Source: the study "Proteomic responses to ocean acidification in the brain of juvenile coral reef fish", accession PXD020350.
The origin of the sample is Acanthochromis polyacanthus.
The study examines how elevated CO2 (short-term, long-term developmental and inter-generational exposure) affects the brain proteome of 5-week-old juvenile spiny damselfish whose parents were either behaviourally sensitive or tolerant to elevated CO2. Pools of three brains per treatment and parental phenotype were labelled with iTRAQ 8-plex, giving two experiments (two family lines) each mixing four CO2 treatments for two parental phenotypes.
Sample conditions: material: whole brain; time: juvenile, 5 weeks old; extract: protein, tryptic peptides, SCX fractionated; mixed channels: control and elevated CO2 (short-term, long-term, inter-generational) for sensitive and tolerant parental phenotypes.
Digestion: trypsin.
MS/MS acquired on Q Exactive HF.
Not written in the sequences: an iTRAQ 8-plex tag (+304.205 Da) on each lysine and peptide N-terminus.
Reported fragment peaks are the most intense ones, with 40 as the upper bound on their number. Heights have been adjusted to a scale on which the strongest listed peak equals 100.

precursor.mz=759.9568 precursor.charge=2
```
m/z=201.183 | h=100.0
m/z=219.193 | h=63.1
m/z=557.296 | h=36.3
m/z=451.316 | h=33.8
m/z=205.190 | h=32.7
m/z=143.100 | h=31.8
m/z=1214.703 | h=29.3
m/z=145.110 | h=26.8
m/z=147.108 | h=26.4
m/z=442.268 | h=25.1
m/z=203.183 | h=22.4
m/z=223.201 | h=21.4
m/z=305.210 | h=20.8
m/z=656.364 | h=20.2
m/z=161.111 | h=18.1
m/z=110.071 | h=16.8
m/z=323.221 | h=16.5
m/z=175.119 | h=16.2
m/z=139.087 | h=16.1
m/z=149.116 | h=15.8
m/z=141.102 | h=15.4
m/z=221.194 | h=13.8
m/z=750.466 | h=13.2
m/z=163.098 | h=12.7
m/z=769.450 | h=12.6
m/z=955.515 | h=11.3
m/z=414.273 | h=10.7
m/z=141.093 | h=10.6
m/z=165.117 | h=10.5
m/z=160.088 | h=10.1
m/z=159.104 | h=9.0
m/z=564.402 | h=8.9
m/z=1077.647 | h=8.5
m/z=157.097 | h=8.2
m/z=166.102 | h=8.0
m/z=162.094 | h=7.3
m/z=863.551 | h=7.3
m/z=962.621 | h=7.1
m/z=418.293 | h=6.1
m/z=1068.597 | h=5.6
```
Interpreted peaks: imm. H at 110.071, tag ion at 305.210, a1 at 414.273, b1 at 442.268, y1 at 451.316, b2 at 557.296, y2 at 564.402, b3 at 656.364, y4 at 750.466, b4 at 769.450, y5 at 863.551, b6 at 955.515, y6 at 962.621, b7 at 1068.597, y7 at 1077.647
Hits:
1. HDVIGEIK 99%
Mass error: -2.4 ppm | Bond coverage: 6 of 7 | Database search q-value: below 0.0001 | Residues whose order the peaks leave open: G5-E6